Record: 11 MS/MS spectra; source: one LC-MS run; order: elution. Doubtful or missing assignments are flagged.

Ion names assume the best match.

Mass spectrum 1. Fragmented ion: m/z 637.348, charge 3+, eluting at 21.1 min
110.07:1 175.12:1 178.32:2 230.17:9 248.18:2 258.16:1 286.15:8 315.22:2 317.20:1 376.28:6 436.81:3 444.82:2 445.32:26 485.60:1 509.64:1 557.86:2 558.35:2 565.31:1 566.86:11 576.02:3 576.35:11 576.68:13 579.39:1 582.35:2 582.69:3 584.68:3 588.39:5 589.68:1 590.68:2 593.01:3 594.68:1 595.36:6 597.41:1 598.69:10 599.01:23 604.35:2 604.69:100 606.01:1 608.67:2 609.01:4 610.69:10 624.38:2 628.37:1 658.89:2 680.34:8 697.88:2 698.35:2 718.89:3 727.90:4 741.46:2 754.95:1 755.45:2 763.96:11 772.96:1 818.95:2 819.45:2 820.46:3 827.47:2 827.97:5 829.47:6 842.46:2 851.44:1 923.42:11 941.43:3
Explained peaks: y1 +K[TMT6plex] at 376.28, y3^2 +K[TMT6plex]R at 445.32, y5^2 +QD at 566.86, y6^2 +D at 624.38, b2 +[Acetyl]-SR at 286.15, y3-17^2 at 436.81, y5-18^2 at 557.86, y5-17^2 at 558.35, y7-98^2 at 658.89, y9-98^2 at 763.96, b5-98 at 565.31, b6-98 at 680.34, b8-98 at 923.42, b10-98^2 at 718.89, a2 at 258.16, prec-98^3 at 604.69, tag ion at 230.17
First choice: [Acetyl]-SRPLS[Phospho]DQDK[TMT6plex]RK[TMT6plex] (confidence 0.99)
Formula: C72[13C]8H139N22[15N]2O27P
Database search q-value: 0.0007
Protein's organism: Mus musculus
Observed mass: 1909.022 Da

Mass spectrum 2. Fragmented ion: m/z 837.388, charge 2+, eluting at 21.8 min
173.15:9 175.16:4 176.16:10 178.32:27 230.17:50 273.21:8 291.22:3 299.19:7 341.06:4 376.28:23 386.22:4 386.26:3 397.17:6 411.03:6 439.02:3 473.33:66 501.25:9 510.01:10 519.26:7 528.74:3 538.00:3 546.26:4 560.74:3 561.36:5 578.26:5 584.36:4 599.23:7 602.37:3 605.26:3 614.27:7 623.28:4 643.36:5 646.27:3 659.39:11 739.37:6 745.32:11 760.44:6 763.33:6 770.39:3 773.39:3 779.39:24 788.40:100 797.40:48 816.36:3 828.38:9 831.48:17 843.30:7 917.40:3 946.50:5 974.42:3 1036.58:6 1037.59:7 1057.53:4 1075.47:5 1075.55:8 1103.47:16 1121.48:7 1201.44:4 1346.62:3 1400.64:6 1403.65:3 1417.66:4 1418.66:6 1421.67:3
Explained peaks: y1 +K[TMT6plex] at 376.28, y2 +P at 473.33, y3 +E at 602.37, y4 +G at 659.39, y5 +T at 760.44, y6 +A at 831.48, y7 +D at 946.50, y8 +E at 1075.55, b1 +[TMT6plex]-S[Phospho] at 397.17, b3 +SD at 599.23, b5 +ED at 843.30, b9 at 1201.44, y3-18 at 584.36, y8-18 at 1057.53, b2-98 at 386.22, b3-98 at 501.25, b5-98 at 745.32, b6-98 at 816.36, b7-98 at 917.40, b8-98 at 974.42, b9-98 at 1103.47, prec-98^2 at 788.40, prec-18^2 at 828.38, tag ion at 230.17
First choice: [TMT6plex]-S[Phospho]SDEDATGEPK[TMT6plex] (confidence 0.98)
Formula: C60[13C]8H111N14[15N]2O30P
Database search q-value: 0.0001
Protein's organism: Mus musculus
Observed mass: 1672.761 Da

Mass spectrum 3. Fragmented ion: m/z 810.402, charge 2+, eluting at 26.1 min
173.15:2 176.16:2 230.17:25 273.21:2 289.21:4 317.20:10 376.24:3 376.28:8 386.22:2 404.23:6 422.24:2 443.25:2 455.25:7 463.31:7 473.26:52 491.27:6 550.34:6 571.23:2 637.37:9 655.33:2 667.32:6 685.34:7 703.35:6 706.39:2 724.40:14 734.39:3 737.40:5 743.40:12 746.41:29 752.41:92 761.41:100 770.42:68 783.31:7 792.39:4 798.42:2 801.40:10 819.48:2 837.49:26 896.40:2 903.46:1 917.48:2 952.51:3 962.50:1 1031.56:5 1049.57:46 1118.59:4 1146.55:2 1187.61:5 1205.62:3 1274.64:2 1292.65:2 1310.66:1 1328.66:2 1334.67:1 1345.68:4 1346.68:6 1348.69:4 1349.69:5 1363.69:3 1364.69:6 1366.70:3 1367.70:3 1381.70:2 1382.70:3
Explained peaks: y1 +K[TMT6plex] at 376.28, y2 +S at 463.31, y3 +S at 550.34, y4 +S at 637.37, y5 +S at 724.40, y6 +L at 837.49, y7 +D at 952.51, y8 +P at 1049.57, b1 +[TMT6plex]-S at 317.20, b2 +S at 404.23, b3 +S[Phospho] at 571.23, b5 +PD at 783.31, b6 +L at 896.40, y5-18 at 706.39, y6-18 at 819.48, y8-18 at 1031.56, y9-98 at 1118.59, y10-98 at 1205.62, b2-18 at 386.22, b3-98 at 473.26, b5-98 at 685.34, b6-98 at 798.42, b10-98 at 1146.55, a1 at 289.21, a2 at 376.24, prec-98^2 at 761.41, prec-18^2 at 801.40, tag ion at 230.17
First choice: [TMT6plex]-SSS[Phospho]PDLSSSSK[TMT6plex] (confidence 0.99)
Formula: C58[13C]8H113N14[15N]2O28P
Protein's organism: Mus musculus
Observed mass: 1618.789 Da

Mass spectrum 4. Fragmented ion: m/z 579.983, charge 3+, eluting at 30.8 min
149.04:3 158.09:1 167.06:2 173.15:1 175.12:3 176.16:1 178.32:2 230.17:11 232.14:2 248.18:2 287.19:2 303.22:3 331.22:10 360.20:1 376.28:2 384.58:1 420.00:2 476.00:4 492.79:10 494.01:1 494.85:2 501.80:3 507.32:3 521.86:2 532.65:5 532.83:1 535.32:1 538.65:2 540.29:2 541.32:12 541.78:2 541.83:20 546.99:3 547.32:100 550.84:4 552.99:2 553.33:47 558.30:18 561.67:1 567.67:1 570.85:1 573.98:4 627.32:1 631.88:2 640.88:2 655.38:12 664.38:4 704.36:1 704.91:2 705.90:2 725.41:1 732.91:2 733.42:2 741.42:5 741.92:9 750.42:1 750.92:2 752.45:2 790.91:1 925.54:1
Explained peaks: y1 +R at 175.12, y2 +G at 232.14, y3 +Q at 360.20, y5 +PT at 558.30, y7^2 +K[TMT6plex]S[Phospho] at 541.78, y10^2 +PLD at 704.36, b1 +[TMT6plex]-T at 331.22, b5^2 at 507.32, y1-17 at 158.09, y5-18 at 540.29, y6-98 at 627.32, y7-98^2 at 492.79, y10-98^2 at 655.38, b6-98^2 at 541.83, b8-98^2 at 640.88, b9-98^2 at 704.91, b10-98^2 at 733.42, a1 at 303.22, prec-98^3 at 547.32, prec-18^3 at 573.98, tag ion at 230.17
First choice: [TMT6plex]-TPLDK[TMT6plex]S[Phospho]PTQGR (confidence 0.99)
Formula: C66[13C]8H127N18[15N]2O25P
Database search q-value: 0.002
Protein's organism: Mus musculus
Observed mass: 1736.927 Da

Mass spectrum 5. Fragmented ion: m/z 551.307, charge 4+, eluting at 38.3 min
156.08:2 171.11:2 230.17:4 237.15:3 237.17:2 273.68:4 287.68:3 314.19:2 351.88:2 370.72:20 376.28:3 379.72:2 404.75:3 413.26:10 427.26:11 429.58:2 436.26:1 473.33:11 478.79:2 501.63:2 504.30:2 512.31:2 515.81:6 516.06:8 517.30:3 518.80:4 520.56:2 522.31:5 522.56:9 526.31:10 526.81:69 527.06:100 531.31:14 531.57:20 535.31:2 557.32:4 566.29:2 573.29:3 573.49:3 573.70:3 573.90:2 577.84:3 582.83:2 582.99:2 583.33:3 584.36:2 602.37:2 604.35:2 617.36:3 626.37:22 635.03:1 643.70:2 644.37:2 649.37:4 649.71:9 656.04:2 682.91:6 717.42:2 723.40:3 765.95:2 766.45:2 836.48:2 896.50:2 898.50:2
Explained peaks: y1 +K[TMT6plex] at 376.28, y2 +P at 473.33, y2^2 at 237.17, y3 +E at 602.37, y6^2 +PTR at 478.79, y7^3 +P at 351.88, y8^2 +T at 577.84, y9^2 +P at 626.37, y10^2 +L at 682.91, b2^2 +[TMT6plex]-SR at 237.15, b3^2 +T at 287.68, y3-18 at 584.36, y7-17^2 at 518.80, y9-18^2 at 617.36, y11-98^2 at 717.42, y12-98^2 at 765.95, b3-17 at 557.32, b5-98^2 at 370.72, b6-98^2 at 427.26, b8-98^2 at 526.31, b8-18^2 at 566.29, prec-98^4 at 526.81, tag ion at 230.17, prec-98^4 isotope at 527.06, y12-98^2 isotope at 766.45
First choice: [TMT6plex]-SRTPS[Phospho]LPTPPTREPK[TMT6plex] (confidence 0.99)
Formula: C88[13C]8H163N24[15N]2O30P
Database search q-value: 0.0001
Protein's organism: Mus musculus
Observed mass: 2201.199 Da

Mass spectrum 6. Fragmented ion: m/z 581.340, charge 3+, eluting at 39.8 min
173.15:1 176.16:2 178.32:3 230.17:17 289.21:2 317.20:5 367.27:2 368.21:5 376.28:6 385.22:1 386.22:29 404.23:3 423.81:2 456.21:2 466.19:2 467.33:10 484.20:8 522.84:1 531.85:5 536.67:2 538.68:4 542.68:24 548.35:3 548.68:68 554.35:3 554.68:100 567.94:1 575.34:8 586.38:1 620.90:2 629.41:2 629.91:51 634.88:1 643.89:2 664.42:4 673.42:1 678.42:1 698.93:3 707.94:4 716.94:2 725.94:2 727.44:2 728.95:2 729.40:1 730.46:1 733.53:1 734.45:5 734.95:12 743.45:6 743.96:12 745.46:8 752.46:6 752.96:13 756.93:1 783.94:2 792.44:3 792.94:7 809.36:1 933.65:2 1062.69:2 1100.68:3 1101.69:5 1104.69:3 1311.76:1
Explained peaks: y1 +K[TMT6plex] at 376.28, y2 +K[TMT6plex] at 733.53, y2^2 at 367.27, y3^2 +L at 423.81, y4 +S at 933.65, y4^2 at 467.33, y5 +E at 1062.69, y5^2 at 531.85, y7^2 +PV at 629.91, b1 +[TMT6plex]-S at 317.20, b2 +S[Phospho] at 484.20, b5 +PVE at 809.36, y5-18^2 at 522.84, y7-18^2 at 620.90, y8-98^2 at 664.42, b2-98 at 386.22, b2-18 at 466.19, b8-98^2 at 634.88, a1 at 289.21, a2 at 456.21, prec-98^3 at 548.68, prec-18^3 at 575.34, tag ion at 230.17
First choice: [TMT6plex]-SS[Phospho]PVESLK[TMT6plex]K[TMT6plex] (confidence 0.99)
Formula: C66[13C]12H136N14[15N]3O24P
Protein's organism: Mus musculus
Observed mass: 1740.998 Da

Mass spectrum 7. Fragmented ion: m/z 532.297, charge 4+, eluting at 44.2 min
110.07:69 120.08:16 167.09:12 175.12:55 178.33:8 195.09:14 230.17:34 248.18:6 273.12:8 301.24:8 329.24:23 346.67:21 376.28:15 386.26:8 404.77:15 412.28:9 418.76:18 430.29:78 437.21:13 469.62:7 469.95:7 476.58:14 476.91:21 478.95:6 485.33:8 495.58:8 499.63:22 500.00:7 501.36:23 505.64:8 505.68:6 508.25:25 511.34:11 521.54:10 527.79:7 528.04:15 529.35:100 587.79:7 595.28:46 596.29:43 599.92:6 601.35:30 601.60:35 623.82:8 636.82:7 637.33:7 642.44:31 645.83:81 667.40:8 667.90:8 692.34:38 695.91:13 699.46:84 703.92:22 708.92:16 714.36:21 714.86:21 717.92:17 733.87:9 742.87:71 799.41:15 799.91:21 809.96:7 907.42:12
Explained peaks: y1 +R at 175.12, y3 +FD at 437.21, y4 +A at 508.25, y5 +S at 595.28, y6 +P at 692.34, y6^2 at 346.67, y9 +GGT at 907.42, y11^2 +QR at 596.29, y12^2 +V at 645.83, y13^2 +H at 714.36, y13^3 at 476.58, y14^2 +G at 742.87, y14^3 at 495.58, y15^2 +L at 799.41, b1 +[TMT6plex]-V at 329.24, b2 +T at 430.29, b3 +V at 529.35, b4 +L at 642.44, b5 +G at 699.46, b6^2 +H at 418.76, b11^2 at 667.40, b12^2 +T at 717.92, b12^3 at 478.95, b14^2 +PS at 809.96, y2-17 at 273.12, y11-17^2 at 587.79, y12-18^2 at 636.82, y14-18^2 at 733.87, b2-18 at 412.28, b3-18 at 511.34, b12-18^2 at 708.92, a1 at 301.24, a3 at 501.36, prec-18^4 at 527.79, prec-17^4 at 528.04, GH-28 internal at 167.09, GH internal at 195.09, H immonium at 110.07, F immonium at 120.08, tag ion at 230.17, y13^3 isotope at 476.91, y12-18^2 isotope at 637.33, b11^2 isotope at 667.90, y13^2 isotope at 714.86, y15^2 isotope at 799.91
First choice: [TMT6plex]-VTVLGHVQRGGTPSAFDR (confidence 0.99)
Formula: C90[13C]4H153N28[15N]O27
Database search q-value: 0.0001
Observed mass: 2125.159 Da

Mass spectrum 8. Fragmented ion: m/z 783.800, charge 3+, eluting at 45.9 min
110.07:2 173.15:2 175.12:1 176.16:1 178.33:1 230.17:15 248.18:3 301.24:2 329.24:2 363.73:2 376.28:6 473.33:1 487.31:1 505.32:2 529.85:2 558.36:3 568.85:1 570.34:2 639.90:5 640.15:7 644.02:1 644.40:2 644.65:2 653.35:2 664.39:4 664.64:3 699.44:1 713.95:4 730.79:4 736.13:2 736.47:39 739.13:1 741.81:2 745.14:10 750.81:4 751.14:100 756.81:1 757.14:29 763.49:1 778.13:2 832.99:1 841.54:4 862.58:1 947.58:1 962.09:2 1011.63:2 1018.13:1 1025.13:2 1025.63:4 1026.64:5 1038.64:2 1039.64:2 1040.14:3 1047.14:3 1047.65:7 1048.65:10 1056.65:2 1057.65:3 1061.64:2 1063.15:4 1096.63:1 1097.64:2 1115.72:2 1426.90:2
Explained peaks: y1 +K[TMT6plex] at 376.28, y2 +E at 505.32, y3 +K[TMT6plex] at 862.58, y5^2 +PV at 529.85, y6 +G at 1115.72, y6^2 at 558.36, y9 +PLT at 1426.90, y9^2 at 713.95, y10^2 +V at 763.49, y11^2 +R at 841.54, b1 +[TMT6plex]-V at 329.24, b3 +GT at 487.31, y14-98^2 at 962.09, b4-98 at 570.34, b5-98^2 at 363.73, b9-98^2 at 568.85, a1 at 301.24, prec-98^3 at 751.14, prec-17^3 at 778.13, tag ion at 230.17
First choice: [TMT6plex]-VGTT[Phospho]RVPLTGPVK[TMT6plex]EK[TMT6plex] (confidence 0.75); [TMT6plex]-VGT[Phospho]TRVPLTGPVK[TMT6plex]EK[TMT6plex] (confidence 0.20)
Protein's organism: Mus musculus
Observed mass: 2348.378 Da

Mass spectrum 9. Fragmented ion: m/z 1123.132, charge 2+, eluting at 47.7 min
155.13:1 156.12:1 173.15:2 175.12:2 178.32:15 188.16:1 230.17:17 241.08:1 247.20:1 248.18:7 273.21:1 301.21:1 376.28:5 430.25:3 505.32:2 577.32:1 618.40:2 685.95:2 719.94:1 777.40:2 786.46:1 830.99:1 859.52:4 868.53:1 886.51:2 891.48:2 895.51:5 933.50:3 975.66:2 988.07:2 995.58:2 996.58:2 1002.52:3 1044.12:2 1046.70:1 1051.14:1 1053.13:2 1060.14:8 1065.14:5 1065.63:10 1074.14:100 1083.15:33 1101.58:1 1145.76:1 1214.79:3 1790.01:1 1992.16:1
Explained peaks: y1 +K[TMT6plex] at 376.28, y2 +E at 505.32, y3 +L at 618.40, y4 +K[TMT6plex] at 975.66, y5 +A at 1046.70, y6 +V at 1145.76, b1 +[TMT6plex]-A at 301.21, b2 +E at 430.25, b3 +F at 577.32, b5 +AE at 777.40, b6 +R at 933.50, y7-98 at 1214.79, y8-98^2 at 685.95, y11-98^2 at 859.52, b7-98 at 1002.52, b8-98 at 1101.58, b12-98^2 at 886.51, a1 at 273.21, prec-98^2 at 1074.14, tag ion at 230.17
First choice: [TMT6plex]-AEFAERS[Phospho]VAK[TMT6plex]LEK[TMT6plex] (confidence 0.99)
Formula: C89[13C]12H169N21[15N]3O30P
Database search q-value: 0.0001
Observed mass: 2244.249 Da

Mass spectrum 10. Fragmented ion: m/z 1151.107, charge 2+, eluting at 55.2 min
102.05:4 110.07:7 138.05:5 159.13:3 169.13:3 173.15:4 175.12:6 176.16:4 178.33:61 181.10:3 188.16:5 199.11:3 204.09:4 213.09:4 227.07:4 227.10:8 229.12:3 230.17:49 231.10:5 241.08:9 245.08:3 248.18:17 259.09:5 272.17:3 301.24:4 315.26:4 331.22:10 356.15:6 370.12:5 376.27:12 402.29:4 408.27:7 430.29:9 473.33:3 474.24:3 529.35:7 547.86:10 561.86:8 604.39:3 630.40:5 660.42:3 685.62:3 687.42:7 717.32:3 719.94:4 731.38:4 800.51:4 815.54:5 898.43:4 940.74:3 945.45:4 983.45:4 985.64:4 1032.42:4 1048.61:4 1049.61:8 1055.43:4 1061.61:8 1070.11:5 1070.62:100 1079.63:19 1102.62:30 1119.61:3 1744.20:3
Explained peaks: y1 +R at 175.12, b1 +[TMT6plex]-T at 331.22, b2 +V at 430.29, b3 +V at 529.35, b4 +T at 630.40, b5 +G at 687.42, b6 +I at 800.51, a2 at 402.29, E immonium at 102.05, H immonium at 110.07, tag ion at 230.17
First choice: [TMT6plex]-TVVTGIEM[Oxidation]FHK[TMT6plex]S[Phospho]LER (confidence 0.90)
Formula: C93[13C]8H168N23[15N]2O31PS
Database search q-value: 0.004
Protein's organism: Mus musculus
Observed mass: 2300.199 Da

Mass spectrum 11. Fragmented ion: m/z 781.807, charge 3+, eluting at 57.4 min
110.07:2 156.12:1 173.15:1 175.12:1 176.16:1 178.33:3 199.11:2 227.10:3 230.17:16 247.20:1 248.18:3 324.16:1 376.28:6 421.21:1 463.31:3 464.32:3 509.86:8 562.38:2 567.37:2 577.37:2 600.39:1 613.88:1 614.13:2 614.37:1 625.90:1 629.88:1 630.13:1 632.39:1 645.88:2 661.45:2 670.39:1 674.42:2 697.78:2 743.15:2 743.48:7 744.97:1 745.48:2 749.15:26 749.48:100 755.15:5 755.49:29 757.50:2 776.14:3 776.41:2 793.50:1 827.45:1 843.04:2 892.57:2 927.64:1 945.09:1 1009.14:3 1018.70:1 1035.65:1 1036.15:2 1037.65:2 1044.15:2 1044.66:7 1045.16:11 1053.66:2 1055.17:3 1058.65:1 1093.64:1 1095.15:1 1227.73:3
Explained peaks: y1 +K[TMT6plex] at 376.28, y2 +S at 463.31, y3 +V at 562.38, y4 +V at 661.45, y5 +K[TMT6plex] at 1018.70, y5^2 at 509.86, y6^2 +D at 567.37, y9^2 +LLE at 744.97, b3-98 at 757.50, b7-98 at 1227.73, b7-98^2 at 614.37, prec-98^3 at 749.15, prec-17^3 at 776.14, tag ion at 230.17, y9^2 isotope at 745.48
First choice: [TMT6plex]-TK[TMT6plex]S[Phospho]LLEDK[TMT6plex]VVSK[TMT6plex] (confidence 0.70); [TMT6plex]-T[Phospho]K[TMT6plex]SLLEDK[TMT6plex]VVSK[TMT6plex] (confidence 0.30)
Protein's organism: Mus musculus
Observed mass: 2342.399 Da

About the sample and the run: Source species: Mus musculus. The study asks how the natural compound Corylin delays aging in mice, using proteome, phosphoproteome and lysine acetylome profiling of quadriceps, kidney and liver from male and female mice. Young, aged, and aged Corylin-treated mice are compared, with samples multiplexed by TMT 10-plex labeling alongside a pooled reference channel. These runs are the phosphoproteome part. Tissue proteins extracted, trypsin digested, TMT 10-plex labeled and pooled; acetyl-lysine immunoaffinity enrichment, then TiO2 phosphopeptide enrichment of flow-through; 2D nanoLC-MS/MS on Dionex UltiMate 3000 with Orbitrap Fusion Lumos, MS2 quantification. Conditions of this sample: strain: C57BL/6J; material: quadriceps muscle; extract: TiO2 phosphopeptide enrichment (acetyl-lysine flow-through); sex: male; mixed groups: young, aged, aged + Corylin, pooled reference. The protease here was trypsin. The spectra were recorded on Orbitrap Fusion Lumos.